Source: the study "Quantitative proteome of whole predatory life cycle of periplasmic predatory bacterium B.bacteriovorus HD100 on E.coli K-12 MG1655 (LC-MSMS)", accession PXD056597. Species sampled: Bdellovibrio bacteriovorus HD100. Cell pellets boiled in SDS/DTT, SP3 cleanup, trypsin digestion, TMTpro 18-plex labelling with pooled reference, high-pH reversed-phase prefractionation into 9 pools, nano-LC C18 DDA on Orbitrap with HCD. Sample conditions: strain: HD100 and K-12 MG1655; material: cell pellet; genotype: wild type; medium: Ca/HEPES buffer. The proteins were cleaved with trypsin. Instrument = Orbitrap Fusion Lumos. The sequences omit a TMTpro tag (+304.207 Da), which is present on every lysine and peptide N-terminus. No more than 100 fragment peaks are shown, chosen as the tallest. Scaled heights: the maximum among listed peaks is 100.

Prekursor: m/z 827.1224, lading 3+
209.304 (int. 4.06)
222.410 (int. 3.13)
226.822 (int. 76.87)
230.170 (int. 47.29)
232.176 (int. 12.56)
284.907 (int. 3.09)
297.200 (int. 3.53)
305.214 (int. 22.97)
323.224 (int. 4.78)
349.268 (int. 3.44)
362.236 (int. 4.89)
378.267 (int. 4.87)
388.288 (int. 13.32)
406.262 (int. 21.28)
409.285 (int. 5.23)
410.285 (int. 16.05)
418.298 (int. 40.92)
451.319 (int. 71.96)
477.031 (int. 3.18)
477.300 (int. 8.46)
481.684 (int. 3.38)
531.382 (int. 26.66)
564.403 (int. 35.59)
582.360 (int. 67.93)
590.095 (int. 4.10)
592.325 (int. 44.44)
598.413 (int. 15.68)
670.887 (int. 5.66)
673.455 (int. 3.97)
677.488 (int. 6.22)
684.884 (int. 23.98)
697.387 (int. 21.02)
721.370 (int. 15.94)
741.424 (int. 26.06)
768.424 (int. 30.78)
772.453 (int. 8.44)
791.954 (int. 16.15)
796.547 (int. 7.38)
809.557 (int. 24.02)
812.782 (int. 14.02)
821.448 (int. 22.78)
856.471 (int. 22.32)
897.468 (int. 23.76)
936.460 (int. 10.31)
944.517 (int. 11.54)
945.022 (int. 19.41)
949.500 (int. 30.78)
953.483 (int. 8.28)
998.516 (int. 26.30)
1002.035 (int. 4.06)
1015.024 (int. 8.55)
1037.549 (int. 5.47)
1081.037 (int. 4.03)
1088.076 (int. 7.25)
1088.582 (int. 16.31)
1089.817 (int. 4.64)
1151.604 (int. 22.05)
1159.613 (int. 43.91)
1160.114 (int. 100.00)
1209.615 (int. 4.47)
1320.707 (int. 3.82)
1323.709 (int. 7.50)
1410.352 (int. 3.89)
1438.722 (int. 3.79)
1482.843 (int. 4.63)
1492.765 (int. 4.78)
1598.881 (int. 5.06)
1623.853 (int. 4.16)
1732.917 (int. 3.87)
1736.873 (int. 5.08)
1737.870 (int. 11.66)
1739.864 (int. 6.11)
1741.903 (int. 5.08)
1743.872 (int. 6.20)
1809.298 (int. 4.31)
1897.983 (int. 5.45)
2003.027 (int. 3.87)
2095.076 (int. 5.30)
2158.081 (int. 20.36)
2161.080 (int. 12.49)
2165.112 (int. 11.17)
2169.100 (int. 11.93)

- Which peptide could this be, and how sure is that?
  TADENTKLTEADMK - confident, 99%

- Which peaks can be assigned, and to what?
  305.214  tag ion
378.267  a1
406.262  b1
451.319  y1
477.300  b2
582.360  y2
592.325  b3
684.884  b7 2+
697.387  y3
721.370  b4
741.424  b8 2+
768.424  y4
772.453  y8 2+
791.954  b9 2+
821.448  precursor-NH3 3+
856.471  b10 2+
897.468  y5
936.460  b6
944.517  y11 2+
945.022  y11 2+ iso1
949.500  b12 2+
998.516  y6
1002.035  y12 2+
1015.024  b13 2+
1037.549  y13 2+
1897.983  b12